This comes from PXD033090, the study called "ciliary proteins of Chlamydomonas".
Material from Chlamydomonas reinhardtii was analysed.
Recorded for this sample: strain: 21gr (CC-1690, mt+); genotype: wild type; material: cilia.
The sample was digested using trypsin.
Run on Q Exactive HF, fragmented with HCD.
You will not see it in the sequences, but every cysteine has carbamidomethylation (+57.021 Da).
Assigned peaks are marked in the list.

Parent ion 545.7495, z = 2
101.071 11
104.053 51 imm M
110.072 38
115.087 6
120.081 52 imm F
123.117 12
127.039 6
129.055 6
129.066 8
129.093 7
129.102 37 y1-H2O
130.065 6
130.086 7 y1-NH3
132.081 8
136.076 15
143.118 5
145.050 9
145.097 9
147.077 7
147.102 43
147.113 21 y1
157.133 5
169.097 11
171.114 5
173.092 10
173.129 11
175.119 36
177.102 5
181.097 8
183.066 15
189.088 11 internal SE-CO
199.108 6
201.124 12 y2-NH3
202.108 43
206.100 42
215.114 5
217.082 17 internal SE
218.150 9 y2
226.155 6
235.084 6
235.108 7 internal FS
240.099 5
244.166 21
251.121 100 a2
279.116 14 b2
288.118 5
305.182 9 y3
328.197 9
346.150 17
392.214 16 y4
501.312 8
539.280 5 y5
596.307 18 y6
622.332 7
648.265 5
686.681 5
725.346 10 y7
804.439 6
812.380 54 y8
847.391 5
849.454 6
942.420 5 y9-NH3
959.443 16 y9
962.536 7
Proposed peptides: {"MFSEGFSSAK": "99%"}
Monoisotopic mass: 1089.4801 Da
Share of listed intensity explained: 48%
Bonds covered: 9 of 9
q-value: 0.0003
Taxon: Chlamydomonas reinhardtii
Specificity: one end was not made by the enzyme
Stretches of unproven order: none